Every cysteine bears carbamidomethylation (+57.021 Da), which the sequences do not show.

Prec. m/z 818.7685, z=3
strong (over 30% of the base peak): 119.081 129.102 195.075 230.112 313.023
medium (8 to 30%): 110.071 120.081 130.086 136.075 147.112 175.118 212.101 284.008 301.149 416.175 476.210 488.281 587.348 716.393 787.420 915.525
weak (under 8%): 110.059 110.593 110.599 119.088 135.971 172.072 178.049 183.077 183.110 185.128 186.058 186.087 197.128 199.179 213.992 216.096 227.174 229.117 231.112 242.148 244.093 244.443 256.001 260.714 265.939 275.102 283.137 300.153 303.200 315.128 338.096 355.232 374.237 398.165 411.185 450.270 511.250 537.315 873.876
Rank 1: TQADLLAFLHSQVDKAEVNAGVK - 99%
Modifications: none
Chemical formula: C108H176N30O35
Calculated monoisotopic mass: 2453.2914 Da
Protein match: Chondroitin sulfate N-acetylgalactosaminyltransferase 1 (CSGALNACT1, Q8TDX6)
Position in protein: 116-138
Organism: Homo sapiens
Precursor neutral mass: 2453.284 Da
Stretches of unproven order: T1-Q2, L5-D14, G21-V22
Annotation: y1 147.112, y3 303.200, y4 374.237, y5 488.281, y6 587.348, y7 716.393, y8 787.420, y9 915.525, b2 230.112, b3 301.149, b4 416.175, y1-H2O 129.102, y1-NH3 130.086, b2-H2O 212.101, b3-H2O 283.137, b4-H2O 398.165, b5-H2O 511.250, int. LA 185.128, int. NA 186.087, int. LL-CO 199.179, int. SQ 216.096, int. LL 227.174, int. DL 229.117, int. ADL 300.153, int. QAD 315.128, immonium H 110.071, immonium F 120.081

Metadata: This sample is of Homo sapiens origin. Digest: trypsin. Fragmentation was done with HCD.